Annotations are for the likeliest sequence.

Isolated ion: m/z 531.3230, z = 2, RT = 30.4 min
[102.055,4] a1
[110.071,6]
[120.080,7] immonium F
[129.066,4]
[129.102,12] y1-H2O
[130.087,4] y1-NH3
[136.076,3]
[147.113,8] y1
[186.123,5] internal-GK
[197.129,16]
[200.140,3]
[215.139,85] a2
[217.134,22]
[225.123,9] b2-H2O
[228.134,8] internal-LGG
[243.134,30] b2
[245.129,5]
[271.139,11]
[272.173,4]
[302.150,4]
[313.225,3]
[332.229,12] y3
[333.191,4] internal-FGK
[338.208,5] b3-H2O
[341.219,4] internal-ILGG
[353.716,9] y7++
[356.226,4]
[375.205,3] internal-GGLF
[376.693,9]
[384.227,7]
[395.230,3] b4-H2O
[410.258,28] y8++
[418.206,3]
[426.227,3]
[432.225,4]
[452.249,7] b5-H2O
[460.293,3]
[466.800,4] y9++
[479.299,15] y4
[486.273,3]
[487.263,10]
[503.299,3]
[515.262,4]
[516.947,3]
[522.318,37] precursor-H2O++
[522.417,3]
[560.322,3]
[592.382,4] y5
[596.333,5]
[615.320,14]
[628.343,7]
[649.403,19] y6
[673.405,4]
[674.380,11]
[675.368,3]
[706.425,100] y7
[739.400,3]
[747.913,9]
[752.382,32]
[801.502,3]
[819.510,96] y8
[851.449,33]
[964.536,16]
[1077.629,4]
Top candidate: EILGGLFGKK - 0.99
Formula: C50H84N12O13
Calculated monoisotopic mass: 1060.6281 Da
Backbone bonds with an ion: 8 of 9
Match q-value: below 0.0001
Protein match: Putative outer membrane protein (Celly_1932, F0RD54)
Location: 892-901
Neutral mass: 1060.631 Da

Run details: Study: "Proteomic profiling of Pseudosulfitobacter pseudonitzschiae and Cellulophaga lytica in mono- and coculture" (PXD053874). The study's record names Cellulophaga lytica and Pseudosulfitobacter pseudonitzschiae. enzyme=trypsin. For these measurements the instrument was Orbitrap Exploris 480 and fragmentation was done by HCD.